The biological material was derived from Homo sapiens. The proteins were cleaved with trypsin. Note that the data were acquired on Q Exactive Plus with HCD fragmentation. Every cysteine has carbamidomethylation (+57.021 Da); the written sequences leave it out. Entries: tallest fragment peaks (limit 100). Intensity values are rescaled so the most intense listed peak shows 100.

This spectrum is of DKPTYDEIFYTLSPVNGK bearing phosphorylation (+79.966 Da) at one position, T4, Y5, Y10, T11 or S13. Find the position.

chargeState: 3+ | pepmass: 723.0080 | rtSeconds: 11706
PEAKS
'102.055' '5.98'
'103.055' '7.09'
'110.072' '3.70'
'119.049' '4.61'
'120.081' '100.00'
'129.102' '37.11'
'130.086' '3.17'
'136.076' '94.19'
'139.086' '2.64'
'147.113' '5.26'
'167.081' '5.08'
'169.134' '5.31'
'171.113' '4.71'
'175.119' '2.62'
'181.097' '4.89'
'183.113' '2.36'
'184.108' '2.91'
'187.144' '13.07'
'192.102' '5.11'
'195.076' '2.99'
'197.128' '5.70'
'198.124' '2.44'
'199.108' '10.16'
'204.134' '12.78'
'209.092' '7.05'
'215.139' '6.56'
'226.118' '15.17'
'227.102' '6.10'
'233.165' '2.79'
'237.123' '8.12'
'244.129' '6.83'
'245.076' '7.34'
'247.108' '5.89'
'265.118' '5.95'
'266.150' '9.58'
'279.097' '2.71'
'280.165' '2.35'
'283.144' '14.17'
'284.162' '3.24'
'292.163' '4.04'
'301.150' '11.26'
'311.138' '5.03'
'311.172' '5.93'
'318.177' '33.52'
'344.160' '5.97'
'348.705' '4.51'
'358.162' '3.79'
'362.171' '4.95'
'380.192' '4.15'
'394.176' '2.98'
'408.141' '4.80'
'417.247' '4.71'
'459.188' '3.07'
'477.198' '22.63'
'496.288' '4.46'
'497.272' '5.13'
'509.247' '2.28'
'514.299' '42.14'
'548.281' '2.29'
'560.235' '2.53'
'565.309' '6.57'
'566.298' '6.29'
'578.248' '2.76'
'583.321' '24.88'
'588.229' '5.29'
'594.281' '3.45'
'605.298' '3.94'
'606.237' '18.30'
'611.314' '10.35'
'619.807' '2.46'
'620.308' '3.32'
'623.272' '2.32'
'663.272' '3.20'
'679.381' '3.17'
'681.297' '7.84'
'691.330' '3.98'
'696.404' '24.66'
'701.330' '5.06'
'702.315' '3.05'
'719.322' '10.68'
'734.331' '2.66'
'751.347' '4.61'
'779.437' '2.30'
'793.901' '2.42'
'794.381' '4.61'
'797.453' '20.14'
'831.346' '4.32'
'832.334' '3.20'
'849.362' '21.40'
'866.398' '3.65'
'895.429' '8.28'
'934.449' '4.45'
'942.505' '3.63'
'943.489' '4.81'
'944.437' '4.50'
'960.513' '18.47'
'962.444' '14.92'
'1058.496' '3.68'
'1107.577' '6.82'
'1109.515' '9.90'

y6 at 681.297 and y7 at 794.381 can be matched with the modification on S13, but not with it on T11. Localization to S13 is in line with y6 at 681.297, y7 at 794.381 and y8 at 895.429; localization to Y10 is not. The signal assigned to b7 at 849.362, y8 at 895.429 and b9 at 1109.515 is compatible with S13 and not with Y5. Result: site S13, DKPTYDEIFYTLS[Phospho]PVNGK.

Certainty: confident
Fragment annotation: y1 = 147.113 | y2 = 204.134 | y3 = 318.177 | y4 = 417.247 | y5 = 514.299 | y6 = 681.297 | y7 = 794.381 | y8 = 895.429 | y9 = 1058.496 | b2 = 244.129 | b5 = 605.298 | b7 = 849.362 | b8 = 962.444 | b9 = 1109.515 | y1-H2O = 129.102 | y1-NH3 = 130.086 | y3-NH3 = 301.150 | y5-NH3 = 497.272 | y6-H3PO4 = 583.321 | y6-H3PO4 2+ = 292.163 | y7-H3PO4 = 696.404 | y7-H3PO4 2+ = 348.705 | y8-H3PO4 = 797.453 | y9-H3PO4 = 960.513 | y10-H3PO4 = 1107.577 | y10-H2O 2+ = 594.281 | b2-H2O = 226.118 | b2-NH3 = 227.102 | b6-H2O = 702.315 | b7-H2O = 831.346 | b7-NH3 = 832.334 | b8-H2O = 944.437 | a8 = 934.449 | int(PV-CO) = 169.134 | int(PT-CO) = 171.113 | int(PT-H2O) = 181.097 | int(TL-CO) = 187.144 | int(PV) = 197.128 | int(PT) = 199.108 | int(TL) = 215.139 | int(TY-CO) = 237.123 | int(DE) = 245.076 | int(TY-H2O) = 247.108 | int(TY) = 265.118 | int(YD) = 279.097 | int(FY-CO) = 283.144 | int(FY) = 311.138 | int(PVN) = 311.172 | int(PTY-H2O) = 344.160 | int(DEI) = 358.162 | int(PTY) = 362.171 | int(YDE) = 408.141 | int(PTYD) = 477.198 | int(PTYDE) = 606.237 | int(PTYDEI) = 719.322 | imm(E) = 102.055 | imm(F) = 120.081 | imm(Y) = 136.076